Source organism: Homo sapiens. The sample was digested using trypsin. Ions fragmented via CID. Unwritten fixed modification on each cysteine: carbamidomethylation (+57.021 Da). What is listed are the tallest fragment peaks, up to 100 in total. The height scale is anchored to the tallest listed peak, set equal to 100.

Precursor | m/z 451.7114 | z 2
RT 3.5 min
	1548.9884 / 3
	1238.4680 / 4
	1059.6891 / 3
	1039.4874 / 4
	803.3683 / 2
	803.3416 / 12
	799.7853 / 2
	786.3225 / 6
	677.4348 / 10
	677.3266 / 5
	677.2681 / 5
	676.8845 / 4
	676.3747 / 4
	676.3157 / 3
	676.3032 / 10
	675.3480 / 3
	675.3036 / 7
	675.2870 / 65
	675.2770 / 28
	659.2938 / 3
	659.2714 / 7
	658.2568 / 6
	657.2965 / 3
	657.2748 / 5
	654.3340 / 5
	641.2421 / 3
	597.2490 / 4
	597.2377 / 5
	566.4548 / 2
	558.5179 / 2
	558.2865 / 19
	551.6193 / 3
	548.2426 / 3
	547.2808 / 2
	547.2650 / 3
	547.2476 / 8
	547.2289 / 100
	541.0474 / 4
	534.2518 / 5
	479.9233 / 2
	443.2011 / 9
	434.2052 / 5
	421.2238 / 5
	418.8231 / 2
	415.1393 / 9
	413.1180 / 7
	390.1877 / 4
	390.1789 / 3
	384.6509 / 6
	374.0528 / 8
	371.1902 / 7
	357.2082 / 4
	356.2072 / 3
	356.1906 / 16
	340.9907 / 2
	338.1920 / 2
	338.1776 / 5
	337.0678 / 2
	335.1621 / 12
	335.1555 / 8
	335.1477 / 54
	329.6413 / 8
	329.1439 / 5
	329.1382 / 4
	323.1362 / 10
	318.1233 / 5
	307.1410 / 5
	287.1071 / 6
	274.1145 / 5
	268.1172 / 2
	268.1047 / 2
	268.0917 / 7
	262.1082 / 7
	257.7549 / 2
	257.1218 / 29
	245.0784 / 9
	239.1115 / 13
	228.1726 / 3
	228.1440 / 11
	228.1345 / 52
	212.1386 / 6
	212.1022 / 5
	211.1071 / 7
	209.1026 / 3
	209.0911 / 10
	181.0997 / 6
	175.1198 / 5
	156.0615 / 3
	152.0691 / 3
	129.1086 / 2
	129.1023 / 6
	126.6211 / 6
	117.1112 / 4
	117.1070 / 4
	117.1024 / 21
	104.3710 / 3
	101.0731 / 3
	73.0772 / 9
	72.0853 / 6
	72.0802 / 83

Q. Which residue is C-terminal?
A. R (arginine).

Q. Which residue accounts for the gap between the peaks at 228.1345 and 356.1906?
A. Gap 128.0561: glutamine (Q), residue mass 128.0586.

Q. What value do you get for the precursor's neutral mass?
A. Evaluating 2 × (m/z − 1.00728) gives 901.408 Da.

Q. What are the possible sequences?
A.
- VQQPDCR: almost certain

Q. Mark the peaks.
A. 175.12 is y(1) +R, 335.15 is y(2) +C, 547.23 is y(4) +PD, 274.11 is y(4)^2, 675.29 is y(5) +Q, 803.34 is y(6) +Q, 228.13 is b(2) +VQ, 356.19 is b(3) +Q, 318.12 is y(2)-NH3, 657.27 is y(5)-H2O, 658.26 is y(5)-NH3, 329.14 is y(5)-H2O^2, 786.32 is y(6)-NH3, 211.11 is b(2)-NH3, 338.18 is b(3)-H2O, 443.20 is precursor-NH3^2, 257.12 is int QQ, 72.08 is imm. V

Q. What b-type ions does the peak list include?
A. b2 and b3.

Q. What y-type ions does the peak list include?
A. y1, y2, y4, y5 and y6.

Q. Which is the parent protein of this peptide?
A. Complement C4-A (C4A, P0C0L4), residues 723 to 729; number of other genes with the same peptide: 1.